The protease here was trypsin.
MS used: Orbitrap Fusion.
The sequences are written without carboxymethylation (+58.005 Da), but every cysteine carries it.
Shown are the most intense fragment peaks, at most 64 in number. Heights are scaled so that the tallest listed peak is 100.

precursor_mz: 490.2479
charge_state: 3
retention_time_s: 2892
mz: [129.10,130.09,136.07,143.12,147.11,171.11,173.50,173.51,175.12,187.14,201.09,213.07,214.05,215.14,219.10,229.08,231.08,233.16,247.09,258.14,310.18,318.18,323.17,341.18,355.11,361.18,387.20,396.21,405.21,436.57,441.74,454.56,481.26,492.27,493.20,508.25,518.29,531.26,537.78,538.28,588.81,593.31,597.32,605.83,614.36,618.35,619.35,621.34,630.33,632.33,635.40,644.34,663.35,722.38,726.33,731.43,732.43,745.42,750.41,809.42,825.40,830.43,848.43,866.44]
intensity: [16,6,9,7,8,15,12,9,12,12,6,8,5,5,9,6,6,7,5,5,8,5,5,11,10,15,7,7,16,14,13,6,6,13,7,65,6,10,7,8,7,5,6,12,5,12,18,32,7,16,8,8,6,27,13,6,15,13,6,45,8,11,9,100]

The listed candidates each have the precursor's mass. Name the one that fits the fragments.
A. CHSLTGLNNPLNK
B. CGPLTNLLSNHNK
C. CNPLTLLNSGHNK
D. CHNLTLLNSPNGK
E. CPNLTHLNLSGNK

CPNLTHLNLSGNK, option E.

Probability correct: 90%
Peaks accounted for:
| m/z | ion |
|---|---|
| 129.10 | y1-H2O |
| 632.33 | y6 |
| 405.21 | y4 |
| 436.57 | y12+++ |
| 441.74 | y8++ |
| 492.27 | y9++ |
| 745.42 | y7 |
| 605.83 | y11++ |
| 355.11 | b3-H2O |
| 147.11 | y1 |
| 387.20 | y4-H2O |
| 130.09 | y1-NH3 |
| 597.32 | y11-NH3++ |
| 231.08 | a2 |
| 518.29 | y5 |
| 318.18 | y3 |